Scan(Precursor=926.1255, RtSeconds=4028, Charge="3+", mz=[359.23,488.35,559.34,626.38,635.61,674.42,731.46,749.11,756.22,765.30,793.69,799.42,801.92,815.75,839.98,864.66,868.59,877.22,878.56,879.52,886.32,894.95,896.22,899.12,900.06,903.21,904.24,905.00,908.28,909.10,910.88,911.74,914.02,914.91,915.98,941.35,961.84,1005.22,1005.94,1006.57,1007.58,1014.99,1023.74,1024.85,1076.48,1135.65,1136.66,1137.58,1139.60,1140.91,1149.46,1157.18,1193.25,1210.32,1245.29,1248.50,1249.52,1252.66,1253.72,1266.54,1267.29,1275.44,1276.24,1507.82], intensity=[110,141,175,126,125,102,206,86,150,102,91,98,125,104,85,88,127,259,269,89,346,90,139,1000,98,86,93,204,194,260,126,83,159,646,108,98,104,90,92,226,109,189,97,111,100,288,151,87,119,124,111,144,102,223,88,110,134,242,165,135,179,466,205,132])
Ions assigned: 359.23 -> y3+, 488.35 -> y4+, 559.34 -> y5+, 674.42 -> y6+, 731.46 -> y7+, 878.56 -> y8+, 1006.57 -> y9+, 1135.65 -> y10+, 1248.50 -> y11+, 1507.82 -> y14+, 1076.48 -> y19++, 1275.44 -> y23++, 626.38 -> b6+, 635.61 -> b11++, 765.30 -> b14++, 886.32 -> b16++, 1023.74 -> b18++, 1139.60 -> b10-NH3+, 1252.66 -> b11-NH3+, 756.22 -> b14-H2O++, 877.22 -> b16-H2O++, 941.35 -> y17++ or b17-H2O++, 879.52 -> y8+ isotope, 1007.58 -> y9+ isotope, 1136.66 -> y10+ isotope, 1253.72 -> b11-NH3+ isotope
Assignment: QVGLEVRNM[+15.9949]LLGSDLEQM[+15.9949]GDAELAR
How sure: very high
PTMs: oxidation on M9 and oxidation on M18
Elemental formula: C114H194N34O42S2
Calculated monoisotopic mass: 2775.3531 Da
Backbone bonds with an ion: 12 of 24
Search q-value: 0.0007
Observed mass: 2775.355 Da
Residues whose order the peaks leave open: Q1-V2, G3-V6, R7-L11, G12-D14, L23-R25

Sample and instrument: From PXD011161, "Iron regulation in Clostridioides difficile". Material from Clostridioides difficile 050-P50-2011 was analysed. Experimental condition: material: cells (cytoplasmic proteome); genotype: wild type; treatment: high iron; dose: 15 µM iron; time: exponential growth phase; medium: Clostridium difficile minimal medium (CDMM). Digest: trypsin. Spectra were acquired by CID fragmentation; the instrument was LTQ Orbitrap Elite. Fragment masses are of low resolution, good to about 0.5 m/z.